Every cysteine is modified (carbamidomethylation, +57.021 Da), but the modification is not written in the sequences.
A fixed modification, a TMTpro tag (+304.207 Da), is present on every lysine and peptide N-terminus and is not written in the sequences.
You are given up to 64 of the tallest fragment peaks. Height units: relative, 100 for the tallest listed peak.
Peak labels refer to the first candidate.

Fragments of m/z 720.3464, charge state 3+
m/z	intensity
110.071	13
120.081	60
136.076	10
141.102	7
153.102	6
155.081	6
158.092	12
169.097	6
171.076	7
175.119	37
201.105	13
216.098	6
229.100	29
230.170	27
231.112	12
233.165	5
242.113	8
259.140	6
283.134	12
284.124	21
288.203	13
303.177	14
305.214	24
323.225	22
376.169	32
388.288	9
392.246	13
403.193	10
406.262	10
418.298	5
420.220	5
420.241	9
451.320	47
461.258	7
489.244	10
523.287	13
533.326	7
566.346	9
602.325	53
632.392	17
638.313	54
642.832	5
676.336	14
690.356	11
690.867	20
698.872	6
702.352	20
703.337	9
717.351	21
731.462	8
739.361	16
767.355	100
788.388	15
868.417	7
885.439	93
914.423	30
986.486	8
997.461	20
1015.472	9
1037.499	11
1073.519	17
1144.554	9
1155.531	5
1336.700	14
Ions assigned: 175.119 [y1 +R], 303.177 [y3 +AG], 489.244 [y5 +GE], 602.325 [y6 +L], 717.351 [y7 +D], 788.388 [y8 +A], 885.439 [y9 +P], 986.486 [y10 +T], 1073.519 [y11 +S], 1144.554 [y12 +A], 392.246 [b1 +S], 523.287 [b2 +M], 638.313 [b3 +D], 767.355 [b4 +E], 914.423 [b5 +F], 1015.472 [b6 +T], 158.092 [y1-NH3], 868.417 [y9-NH3], 997.461 [b6-H2O], 1155.531 [b8-H2O], 739.361 [a4], 141.102 [internal PA-CO], 169.097 [internal PA], 284.124 [internal PAD], 120.081 [immonium F], 305.214 [intact tag]
Possible peptides:
- SMDEFTASTPADLGEAGR | 0.99
Mods: only the fixed ones
Error: +0.0 ppm
Explained intensity: 59%
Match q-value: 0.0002
From protein: Wings apart-like protein homolog (Wapl, Q65Z40)
Location: 388-405
Residues the ladder does not order: G14-E15, A16-G17

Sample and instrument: The biological source of the sample is Mus musculus. Recorded for this sample: material: chondrocytes; extract: total protein (unenriched); fraction: 03. The protease here was trypsin. Spectra from Orbitrap Fusion Lumos.